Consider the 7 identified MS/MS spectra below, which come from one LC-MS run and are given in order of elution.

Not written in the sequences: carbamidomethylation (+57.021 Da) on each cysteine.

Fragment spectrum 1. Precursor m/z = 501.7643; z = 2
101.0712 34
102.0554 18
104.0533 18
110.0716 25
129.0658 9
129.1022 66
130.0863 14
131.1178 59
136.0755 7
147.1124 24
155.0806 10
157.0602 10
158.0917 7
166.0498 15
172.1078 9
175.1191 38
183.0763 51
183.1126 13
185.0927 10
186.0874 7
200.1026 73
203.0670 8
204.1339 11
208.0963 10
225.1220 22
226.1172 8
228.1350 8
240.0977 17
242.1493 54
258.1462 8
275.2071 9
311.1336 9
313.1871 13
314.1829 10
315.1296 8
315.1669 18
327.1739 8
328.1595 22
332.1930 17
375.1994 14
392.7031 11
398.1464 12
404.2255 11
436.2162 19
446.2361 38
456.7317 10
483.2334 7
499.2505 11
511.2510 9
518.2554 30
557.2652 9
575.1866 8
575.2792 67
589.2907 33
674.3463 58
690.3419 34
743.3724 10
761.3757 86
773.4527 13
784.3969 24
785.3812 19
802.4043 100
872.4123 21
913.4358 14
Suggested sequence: LQATAGEQGK
Chance of being right: 99%
Lower-ranked matches: -
Error: -0.1 ppm; Protein: Signal transducer and transcription activator 6 (Stat6, P52633); Neutral mass: 1001.514 Da; Stretches of unproven order: L1-Q2, G6-E7
Peak labels:
101.0712 34 imm. Q
102.0554 18 imm. E
104.0533 18 unknown
110.0716 25 unknown
129.0658 9 unknown
129.1022 66 y1-H2O
130.0863 14 y1-NH3
131.1178 59 unknown
136.0755 7 unknown
147.1124 24 y1
155.0806 10 unknown
157.0602 10 unknown
158.0917 7 unknown
166.0498 15 unknown
172.1078 9 unknown
175.1191 38 unknown
183.0763 51 unknown
183.1126 13 unknown
185.0927 10 unknown
186.0874 7 unknown
200.1026 73 unknown
203.0670 8 unknown
204.1339 11 y2
208.0963 10 unknown
225.1220 22 b2-NH3
226.1172 8 unknown
228.1350 8 unknown
240.0977 17 unknown
242.1493 54 b2
258.1462 8 unknown
275.2071 9 unknown
311.1336 9 unknown
313.1871 13 b3
314.1829 10 y3-H2O
315.1296 8 internal GEQ
315.1669 18 y3-NH3
327.1739 8 unknown
328.1595 22 unknown
332.1930 17 y3
375.1994 14 unknown
392.7031 11 unknown
398.1464 12 unknown
404.2255 11 unknown
436.2162 19 y9-H2O²⁺
446.2361 38 unknown
456.7317 10 unknown
483.2334 7 unknown
499.2505 11 unknown
511.2510 9 unknown
518.2554 30 y5
557.2652 9 unknown
575.1866 8 unknown
575.2792 67 unknown
589.2907 33 y6
674.3463 58 unknown
690.3419 34 y7
743.3724 10 y8-H2O
761.3757 86 y8
773.4527 13 unknown
784.3969 24 unknown
785.3812 19 unknown
802.4043 100 unknown
872.4123 21 y9-NH3
913.4358 14 unknown
Likely also present: AQQVEAAER (2+), giving 175.12 = y1; 200.10 = b2; 328.16 = b3; 375.20 = y3; 446.24 = y4; 575.28 = y5; 674.35 = y6; 802.40 = y7

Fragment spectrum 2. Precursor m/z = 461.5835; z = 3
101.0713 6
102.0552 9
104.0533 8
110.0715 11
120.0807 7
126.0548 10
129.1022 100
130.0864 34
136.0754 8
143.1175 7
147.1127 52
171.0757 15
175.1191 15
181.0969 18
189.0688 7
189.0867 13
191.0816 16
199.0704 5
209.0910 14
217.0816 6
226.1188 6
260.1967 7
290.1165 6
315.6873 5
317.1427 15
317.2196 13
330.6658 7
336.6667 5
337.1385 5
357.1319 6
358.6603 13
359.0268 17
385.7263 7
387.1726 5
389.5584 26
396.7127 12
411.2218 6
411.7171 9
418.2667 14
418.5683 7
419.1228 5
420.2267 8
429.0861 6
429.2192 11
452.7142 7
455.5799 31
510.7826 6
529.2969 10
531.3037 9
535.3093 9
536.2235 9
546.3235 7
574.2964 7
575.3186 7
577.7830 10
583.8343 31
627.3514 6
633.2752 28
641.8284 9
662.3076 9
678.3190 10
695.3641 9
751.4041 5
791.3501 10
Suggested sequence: ESPLRKPENNAK
Chance of being right: 90%
Lower-ranked matches: -
Error: -2.0 ppm; Protein: CKLF-like MARVEL transmembrane domain-containing protein 6 (Cmtm6, Q9CZ69); Neutral mass: 1381.729 Da; Stretches of unproven order: L4-K6, P7-A11
Peak labels:
101.0713 6 unknown
102.0552 9 a1
104.0533 8 unknown
110.0715 11 unknown
120.0807 7 unknown
126.0548 10 unknown
129.1022 100 y1-H2O
130.0864 34 y1-NH3
136.0754 8 unknown
143.1175 7 unknown
147.1127 52 y1
171.0757 15 unknown
175.1191 15 unknown
181.0969 18 unknown
189.0688 7 unknown
189.0867 13 a2
191.0816 16 unknown
199.0704 5 b2-H2O
209.0910 14 unknown
217.0816 6 b2
226.1188 6 unknown
260.1967 7 unknown
290.1165 6 unknown
315.6873 5 unknown
317.1427 15 unknown
317.2196 13 unknown
330.6658 7 unknown
336.6667 5 y6²⁺
337.1385 5 unknown
357.1319 6 unknown
358.6603 13 unknown
359.0268 17 unknown
385.7263 7 unknown
387.1726 5 unknown
389.5584 26 y10³⁺
396.7127 12 unknown
411.2218 6 unknown
411.7171 9 unknown
418.2667 14 unknown
418.5683 7 y11³⁺
419.1228 5 unknown
420.2267 8 unknown
429.0861 6 unknown
429.2192 11 unknown
452.7142 7 unknown
455.5799 31 precursor-H2O³⁺
510.7826 6 unknown
529.2969 10 unknown
531.3037 9 unknown
535.3093 9 y9²⁺
536.2235 9 unknown
546.3235 7 unknown
574.2964 7 b10-H2O²⁺
575.3186 7 y10-NH3²⁺
577.7830 10 unknown
583.8343 31 y10²⁺
627.3514 6 y11²⁺
633.2752 28 unknown
641.8284 9 unknown
662.3076 9 unknown
678.3190 10 unknown
695.3641 9 unknown
751.4041 5 unknown
791.3501 10 unknown

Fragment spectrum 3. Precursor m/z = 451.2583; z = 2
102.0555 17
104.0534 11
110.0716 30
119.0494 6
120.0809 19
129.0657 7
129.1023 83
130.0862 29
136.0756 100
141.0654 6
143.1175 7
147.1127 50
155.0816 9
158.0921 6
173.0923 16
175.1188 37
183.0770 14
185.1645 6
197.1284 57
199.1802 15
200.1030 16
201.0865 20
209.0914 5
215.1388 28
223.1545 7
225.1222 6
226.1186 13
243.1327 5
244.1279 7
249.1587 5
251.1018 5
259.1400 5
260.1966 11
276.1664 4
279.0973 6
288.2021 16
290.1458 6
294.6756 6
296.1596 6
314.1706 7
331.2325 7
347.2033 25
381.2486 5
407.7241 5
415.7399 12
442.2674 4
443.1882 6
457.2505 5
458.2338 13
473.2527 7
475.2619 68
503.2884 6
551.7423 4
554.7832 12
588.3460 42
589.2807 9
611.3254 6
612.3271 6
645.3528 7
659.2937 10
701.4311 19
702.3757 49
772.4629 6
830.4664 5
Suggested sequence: EALIQATR
Chance of being right: 99%
Lower-ranked matches: -
Error: -0.9 ppm; Protein: Cadherin-related family member 2 (Cdhr2, E9Q7P9); Neutral mass: 900.502 Da; Stretches of unproven order: none
Peak labels:
102.0555 17 a1
104.0534 11 unknown
110.0716 30 unknown
119.0494 6 unknown
120.0809 19 unknown
129.0657 7 unknown
129.1023 83 unknown
130.0862 29 unknown
136.0756 100 unknown
141.0654 6 unknown
143.1175 7 unknown
147.1127 50 unknown
155.0816 9 unknown
158.0921 6 y1-NH3
173.0923 16 a2
175.1188 37 y1
183.0770 14 b2-H2O
185.1645 6 unknown
197.1284 57 unknown
199.1802 15 unknown
200.1030 16 unknown
201.0865 20 b2
209.0914 5 unknown
215.1388 28 unknown
223.1545 7 unknown
225.1222 6 unknown
226.1186 13 unknown
243.1327 5 unknown
244.1279 7 unknown
249.1587 5 unknown
251.1018 5 unknown
259.1400 5 y2-NH3
260.1966 11 unknown
276.1664 4 y2
279.0973 6 unknown
288.2021 16 unknown
290.1458 6 unknown
294.6756 6 y5²⁺
296.1596 6 b3-H2O
314.1706 7 b3
331.2325 7 unknown
347.2033 25 y3
381.2486 5 unknown
407.7241 5 unknown
415.7399 12 unknown
442.2674 4 unknown
443.1882 6 unknown
457.2505 5 y4-H2O
458.2338 13 y4-NH3
473.2527 7 unknown
475.2619 68 y4
503.2884 6 unknown
551.7423 4 unknown
554.7832 12 unknown
588.3460 42 y5
589.2807 9 unknown
611.3254 6 unknown
612.3271 6 unknown
645.3528 7 unknown
659.2937 10 unknown
701.4311 19 y6
702.3757 49 unknown
772.4629 6 y7
830.4664 5 unknown

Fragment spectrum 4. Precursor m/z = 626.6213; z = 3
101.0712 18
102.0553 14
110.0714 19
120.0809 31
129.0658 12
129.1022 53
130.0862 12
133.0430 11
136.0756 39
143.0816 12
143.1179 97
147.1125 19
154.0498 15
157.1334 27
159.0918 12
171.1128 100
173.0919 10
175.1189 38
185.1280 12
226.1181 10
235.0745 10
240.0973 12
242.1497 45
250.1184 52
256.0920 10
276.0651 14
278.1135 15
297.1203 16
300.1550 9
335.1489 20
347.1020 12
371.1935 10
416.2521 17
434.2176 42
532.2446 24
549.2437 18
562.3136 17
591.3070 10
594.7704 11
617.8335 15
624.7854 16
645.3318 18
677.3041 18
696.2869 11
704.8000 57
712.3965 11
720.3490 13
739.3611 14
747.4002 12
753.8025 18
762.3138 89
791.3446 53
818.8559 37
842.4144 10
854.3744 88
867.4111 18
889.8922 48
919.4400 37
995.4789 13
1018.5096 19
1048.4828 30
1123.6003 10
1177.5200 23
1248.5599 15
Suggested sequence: VAALDCAEEKNQDVCR
Chance of being right: 99%
Lower-ranked matches: -
Error: +0.7 ppm; Protein: Sulfhydryl oxidase 2 (Qsox2, Q3TMX7); Neutral mass: 1876.842 Da; Stretches of unproven order: none
Peak labels:
101.0712 18 imm. Q
102.0553 14 imm. E
110.0714 19 unknown
120.0809 31 unknown
129.0658 12 unknown
129.1022 53 unknown
130.0862 12 unknown
133.0430 11 imm. C(cam)
136.0756 39 unknown
143.0816 12 internal AA
143.1179 97 a2
147.1125 19 unknown
154.0498 15 unknown
157.1334 27 internal AL-CO
159.0918 12 unknown
171.1128 100 b2
173.0919 10 unknown
175.1189 38 y1
185.1280 12 internal AL
226.1181 10 unknown
235.0745 10 unknown
240.0973 12 unknown
242.1497 45 b3
250.1184 52 unknown
256.0920 10 unknown
276.0651 14 internal DC
278.1135 15 unknown
297.1203 16 unknown
300.1550 9 internal ALD
335.1489 20 y2
347.1020 12 internal DCA
371.1935 10 internal AALD
416.2521 17 unknown
434.2176 42 y3
532.2446 24 unknown
549.2437 18 y4
562.3136 17 unknown
591.3070 10 unknown
594.7704 11 unknown
617.8335 15 unknown
624.7854 16 y10²⁺
645.3318 18 unknown
677.3041 18 y5
696.2869 11 y11-NH3²⁺
704.8000 57 y11²⁺
712.3965 11 unknown
720.3490 13 unknown
739.3611 14 unknown
747.4002 12 unknown
753.8025 18 y12-NH3²⁺
762.3138 89 y12²⁺
791.3446 53 y6
818.8559 37 y13²⁺
842.4144 10 unknown
854.3744 88 y14²⁺
867.4111 18 unknown
889.8922 48 y15²⁺
919.4400 37 y7
995.4789 13 unknown
1018.5096 19 unknown
1048.4828 30 y8
1123.6003 10 unknown
1177.5200 23 y9
1248.5599 15 y10

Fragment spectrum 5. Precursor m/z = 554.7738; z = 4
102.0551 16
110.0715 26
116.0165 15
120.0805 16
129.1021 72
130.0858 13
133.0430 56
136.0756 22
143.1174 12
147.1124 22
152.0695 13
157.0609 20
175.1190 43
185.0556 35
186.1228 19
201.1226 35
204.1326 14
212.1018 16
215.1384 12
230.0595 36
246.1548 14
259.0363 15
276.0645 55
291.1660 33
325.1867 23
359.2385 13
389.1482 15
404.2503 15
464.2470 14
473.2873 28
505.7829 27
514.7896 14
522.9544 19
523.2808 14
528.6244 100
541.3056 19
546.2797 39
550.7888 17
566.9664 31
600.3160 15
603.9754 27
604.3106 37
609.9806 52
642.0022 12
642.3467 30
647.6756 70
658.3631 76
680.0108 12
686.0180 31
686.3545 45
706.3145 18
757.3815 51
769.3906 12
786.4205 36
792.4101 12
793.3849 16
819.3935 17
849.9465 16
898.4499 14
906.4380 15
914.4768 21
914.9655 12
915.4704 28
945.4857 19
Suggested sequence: CDLEDERVVGKEQGQNLAR
Chance of being right: 99%
Lower-ranked matches: -
Error: +0.4 ppm; Neutral mass: 2215.066 Da; Stretches of unproven order: E6-V9, G10-K11, G14-Q15
Peak labels:
102.0551 16 imm. E
110.0715 26 unknown
116.0165 15 unknown
120.0805 16 unknown
129.1021 72 unknown
130.0858 13 unknown
133.0430 56 a1
136.0756 22 unknown
143.1174 12 unknown
147.1124 22 unknown
152.0695 13 unknown
157.0609 20 unknown
175.1190 43 y1
185.0556 35 unknown
186.1228 19 internal GK
201.1226 35 unknown
204.1326 14 unknown
212.1018 16 unknown
215.1384 12 unknown
230.0595 36 unknown
246.1548 14 y2
259.0363 15 unknown
276.0645 55 b2
291.1660 33 unknown
325.1867 23 unknown
359.2385 13 y3
389.1482 15 b3
404.2503 15 unknown
464.2470 14 unknown
473.2873 28 y4
505.7829 27 unknown
514.7896 14 unknown
522.9544 19 unknown
523.2808 14 unknown
528.6244 100 y14³⁺
541.3056 19 unknown
546.2797 39 unknown
550.7888 17 y10²⁺
566.9664 31 y15³⁺
600.3160 15 unknown
603.9754 27 unknown
604.3106 37 unknown
609.9806 52 y16³⁺
642.0022 12 unknown
642.3467 30 unknown
647.6756 70 y17³⁺
658.3631 76 y6
680.0108 12 unknown
686.0180 31 y18³⁺
686.3545 45 y18³⁺ 13C
706.3145 18 unknown
757.3815 51 unknown
769.3906 12 y7-NH3
786.4205 36 y7
792.4101 12 unknown
793.3849 16 unknown
819.3935 17 unknown
849.9465 16 y15²⁺
898.4499 14 unknown
906.4380 15 unknown
914.4768 21 unknown
914.9655 12 unknown
915.4704 28 y8
945.4857 19 unknown

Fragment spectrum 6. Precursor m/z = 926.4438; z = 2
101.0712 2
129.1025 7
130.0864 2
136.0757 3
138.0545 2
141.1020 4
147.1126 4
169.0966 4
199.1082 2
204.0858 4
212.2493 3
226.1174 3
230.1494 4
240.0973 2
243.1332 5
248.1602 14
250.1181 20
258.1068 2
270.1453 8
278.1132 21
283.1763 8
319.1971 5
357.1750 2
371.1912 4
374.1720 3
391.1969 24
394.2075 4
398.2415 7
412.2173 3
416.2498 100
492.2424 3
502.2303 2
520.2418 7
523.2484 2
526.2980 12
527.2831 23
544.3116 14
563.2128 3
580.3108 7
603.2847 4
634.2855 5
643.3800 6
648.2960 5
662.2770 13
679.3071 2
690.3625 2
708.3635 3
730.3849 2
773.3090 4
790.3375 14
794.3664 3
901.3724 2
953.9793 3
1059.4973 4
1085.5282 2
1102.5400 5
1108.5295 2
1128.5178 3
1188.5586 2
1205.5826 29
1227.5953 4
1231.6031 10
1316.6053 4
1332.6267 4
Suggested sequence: APTSYTPDMVQEEQKK
Chance of being right: 90%
Lower-ranked matches: -
Error: +0.5 ppm; Protein: Transmembrane 6 superfamily member 2 (Tm6sf2, Q8R1J1); Neutral mass: 1850.873 Da; Stretches of unproven order: A1-P2, P7-K15
Peak labels:
101.0712 2 imm. Q
129.1025 7 y1-H2O
130.0864 2 y1-NH3
136.0757 3 imm. Y
138.0545 2 unknown
141.1020 4 a2
147.1126 4 y1
169.0966 4 b2
199.1082 2 unknown
204.0858 4 unknown
212.2493 3 unknown
226.1174 3 unknown
230.1494 4 unknown
240.0973 2 unknown
243.1332 5 unknown
248.1602 14 unknown
250.1181 20 unknown
258.1068 2 unknown
270.1453 8 b3
278.1132 21 unknown
283.1763 8 unknown
319.1971 5 unknown
357.1750 2 b4
371.1912 4 unknown
374.1720 3 unknown
391.1969 24 unknown
394.2075 4 unknown
398.2415 7 unknown
412.2173 3 unknown
416.2498 100 unknown
492.2424 3 a5
502.2303 2 b5-H2O
520.2418 7 b5
523.2484 2 unknown
526.2980 12 unknown
527.2831 23 unknown
544.3116 14 unknown
563.2128 3 unknown
580.3108 7 unknown
603.2847 4 b6-H2O
634.2855 5 unknown
643.3800 6 unknown
648.2960 5 unknown
662.2770 13 unknown
679.3071 2 unknown
690.3625 2 unknown
708.3635 3 unknown
730.3849 2 unknown
773.3090 4 unknown
790.3375 14 unknown
794.3664 3 unknown
901.3724 2 unknown
953.9793 3 unknown
1059.4973 4 unknown
1085.5282 2 unknown
1102.5400 5 unknown
1108.5295 2 unknown
1128.5178 3 unknown
1188.5586 2 unknown
1205.5826 29 unknown
1227.5953 4 unknown
1231.6031 10 y10
1316.6053 4 unknown
1332.6267 4 y11

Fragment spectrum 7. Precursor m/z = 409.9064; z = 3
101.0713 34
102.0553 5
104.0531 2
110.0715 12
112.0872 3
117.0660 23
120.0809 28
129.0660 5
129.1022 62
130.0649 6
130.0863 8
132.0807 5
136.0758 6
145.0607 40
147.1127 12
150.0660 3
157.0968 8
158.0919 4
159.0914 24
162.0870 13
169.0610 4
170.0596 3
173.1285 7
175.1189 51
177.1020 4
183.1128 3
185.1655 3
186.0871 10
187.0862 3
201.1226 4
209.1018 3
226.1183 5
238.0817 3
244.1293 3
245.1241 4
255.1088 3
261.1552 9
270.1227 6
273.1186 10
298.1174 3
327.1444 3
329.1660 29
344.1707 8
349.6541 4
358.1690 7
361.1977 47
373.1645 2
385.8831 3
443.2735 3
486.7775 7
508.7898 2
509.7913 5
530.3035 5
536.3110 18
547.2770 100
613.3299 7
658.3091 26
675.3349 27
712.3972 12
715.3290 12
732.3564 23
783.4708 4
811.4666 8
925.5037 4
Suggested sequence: GVVDRLEVVNK
Chance of being right: 90%
Lower-ranked matches: -
Error: -0.7 ppm; Protein: Mitochondrial inner membrane m-AAA protease component AFG3L2 (Afg3l2, Q8JZQ2); Neutral mass: 1226.697 Da; Stretches of unproven order: G1-V2, D4-V9
Peak labels:
101.0713 34 unknown
102.0553 5 imm. E
104.0531 2 unknown
110.0715 12 unknown
112.0872 3 imm. R-NH3
117.0660 23 unknown
120.0809 28 unknown
129.0660 5 unknown
129.1022 62 a2
130.0649 6 unknown
130.0863 8 y1-NH3
132.0807 5 unknown
136.0758 6 unknown
145.0607 40 unknown
147.1127 12 y1
150.0660 3 unknown
157.0968 8 b2
158.0919 4 unknown
159.0914 24 unknown
162.0870 13 unknown
169.0610 4 unknown
170.0596 3 unknown
173.1285 7 unknown
175.1189 51 unknown
177.1020 4 unknown
183.1128 3 unknown
185.1655 3 unknown
186.0871 10 unknown
187.0862 3 unknown
201.1226 4 unknown
209.1018 3 unknown
226.1183 5 unknown
238.0817 3 unknown
244.1293 3 y2-NH3
245.1241 4 unknown
255.1088 3 unknown
261.1552 9 y2
270.1227 6 unknown
273.1186 10 unknown
298.1174 3 unknown
327.1444 3 unknown
329.1660 29 unknown
344.1707 8 unknown
349.6541 4 unknown
358.1690 7 unknown
361.1977 47 unknown
373.1645 2 unknown
385.8831 3 unknown
443.2735 3 unknown
486.7775 7 y8²⁺
508.7898 2 unknown
509.7913 5 unknown
530.3035 5 unknown
536.3110 18 y9²⁺
547.2770 100 unknown
613.3299 7 unknown
658.3091 26 unknown
675.3349 27 unknown
712.3972 12 unknown
715.3290 12 unknown
732.3564 23 unknown
783.4708 4 unknown
811.4666 8 unknown
925.5037 4 unknown

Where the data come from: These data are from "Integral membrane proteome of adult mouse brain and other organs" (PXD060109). The origin of the sample is Mus musculus. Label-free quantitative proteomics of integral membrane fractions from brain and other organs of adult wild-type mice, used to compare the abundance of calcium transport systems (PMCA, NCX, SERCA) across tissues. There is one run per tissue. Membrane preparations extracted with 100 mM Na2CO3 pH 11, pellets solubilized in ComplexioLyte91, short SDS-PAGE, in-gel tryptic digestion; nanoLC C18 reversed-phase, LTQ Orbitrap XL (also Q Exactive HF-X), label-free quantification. Recorded for this sample: genotype: wild type; material: intestine; extract: integral membrane fraction (carbonate-extracted); time: adult. Proteolysis: trypsin.